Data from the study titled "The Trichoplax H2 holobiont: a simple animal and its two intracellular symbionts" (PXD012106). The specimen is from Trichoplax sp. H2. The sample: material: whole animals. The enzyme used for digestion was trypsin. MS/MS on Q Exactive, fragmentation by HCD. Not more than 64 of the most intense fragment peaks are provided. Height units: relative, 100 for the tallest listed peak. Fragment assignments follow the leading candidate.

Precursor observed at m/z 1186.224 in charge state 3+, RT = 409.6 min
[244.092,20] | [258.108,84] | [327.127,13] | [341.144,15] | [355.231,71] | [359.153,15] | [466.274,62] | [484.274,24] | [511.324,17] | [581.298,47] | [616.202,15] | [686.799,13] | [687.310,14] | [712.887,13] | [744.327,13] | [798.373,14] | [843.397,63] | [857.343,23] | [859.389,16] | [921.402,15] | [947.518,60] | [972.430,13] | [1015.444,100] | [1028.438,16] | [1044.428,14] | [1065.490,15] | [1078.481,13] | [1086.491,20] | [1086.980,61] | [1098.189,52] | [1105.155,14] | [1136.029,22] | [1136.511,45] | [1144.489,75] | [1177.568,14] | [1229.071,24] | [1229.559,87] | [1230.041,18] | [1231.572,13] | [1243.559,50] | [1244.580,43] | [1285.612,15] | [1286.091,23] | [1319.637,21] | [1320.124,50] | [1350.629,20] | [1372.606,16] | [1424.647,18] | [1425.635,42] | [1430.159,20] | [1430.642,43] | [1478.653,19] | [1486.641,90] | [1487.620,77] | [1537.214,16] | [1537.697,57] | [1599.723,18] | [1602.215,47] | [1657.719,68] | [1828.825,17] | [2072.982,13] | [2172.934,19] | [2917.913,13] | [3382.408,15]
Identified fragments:
y3 466.274
y4 581.298
y6 843.397
y8 1015.444
y9 1144.489
y10 1243.559
y11 1372.606
y11++ 686.799
y12 1486.641
y13 1599.723
y15 1828.825
y16++ 972.430
y18++ 1086.491
y19++ 1136.029
y20++ 1229.071
y21++ 1285.612
y25++ 1537.214
b3 355.231
b4 484.274
b7 859.389
y17-NH3++ 1028.438
QET-H2O internal 341.144
QET internal 359.153
Putative peptide: LIQETNC[Carbamidomethyl]QLWVVEDQTINEVEGDFDDYKR, probability 99%
Chemical formula: C154H234N40O55S | Monoisotopic mass: 3555.6464 Da | Intensity explained: 39% | Neutral mass: 3555.650 Da